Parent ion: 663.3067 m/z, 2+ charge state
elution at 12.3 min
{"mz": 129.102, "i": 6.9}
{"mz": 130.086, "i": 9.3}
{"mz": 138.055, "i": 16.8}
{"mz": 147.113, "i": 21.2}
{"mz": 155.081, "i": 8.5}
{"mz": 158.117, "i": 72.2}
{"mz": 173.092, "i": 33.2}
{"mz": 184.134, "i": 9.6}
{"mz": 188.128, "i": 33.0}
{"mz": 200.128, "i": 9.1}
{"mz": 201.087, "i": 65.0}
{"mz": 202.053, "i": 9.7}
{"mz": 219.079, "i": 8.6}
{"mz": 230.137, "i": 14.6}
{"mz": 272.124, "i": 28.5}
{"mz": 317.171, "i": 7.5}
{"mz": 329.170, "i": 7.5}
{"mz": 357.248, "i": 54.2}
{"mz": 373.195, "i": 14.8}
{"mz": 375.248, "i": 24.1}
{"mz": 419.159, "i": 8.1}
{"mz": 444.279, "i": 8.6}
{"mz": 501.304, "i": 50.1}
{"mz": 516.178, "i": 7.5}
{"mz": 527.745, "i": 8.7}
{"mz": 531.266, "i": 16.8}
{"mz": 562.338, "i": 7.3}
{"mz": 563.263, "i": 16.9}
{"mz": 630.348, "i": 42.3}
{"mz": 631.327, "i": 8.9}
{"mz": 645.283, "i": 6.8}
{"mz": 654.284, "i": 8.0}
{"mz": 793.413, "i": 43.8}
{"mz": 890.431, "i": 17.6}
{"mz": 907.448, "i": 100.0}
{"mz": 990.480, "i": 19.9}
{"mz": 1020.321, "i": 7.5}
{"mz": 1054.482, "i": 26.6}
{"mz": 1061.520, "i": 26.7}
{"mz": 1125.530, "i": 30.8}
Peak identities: 147.113 y(1) +K, 357.248 y(3) +PI, 444.279 y(4) +S, 501.304 y(5) +G, 630.348 y(6) +E, 793.413 y(7) +Y, 907.448 y(8) +N, 1054.482 y(9) +M[Oxidation], 527.745 y(9)++, 1125.530 y(10) +A, 563.263 y(10)++, 201.087 b(2) +AE, 272.124 b(3) +A, 419.159 b(4) +M[Oxidation], 129.102 y(1)-H2O, 130.086 y(1)-NH3, 890.431 y(8)-NH3, 1061.520 y(10)-CH4SO, 531.266 y(10)-CH4SO++, 516.178 b(5)-NH3, 173.092 a(2), 219.079 int. AM[Oxidation]
Peptide matches:
1) AEAM[Oxidation]NYEGSPIK (99%)
Modified residues: oxidation on M4; Chemical formula: C56H88N14O21S; Precursor error: +1.5 ppm; Matched intensity: 69%; Cleavages seen: 9 of 11; From protein: Nucleophosmin (NPM1, P06748); Neutral mass: 1324.599 Da

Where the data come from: Sample organism: Homo sapiens. Conditions of this sample: run type: fraction series; strain: HEK293; material: cells; fraction: 08. MS2 fragmentation method: HCD.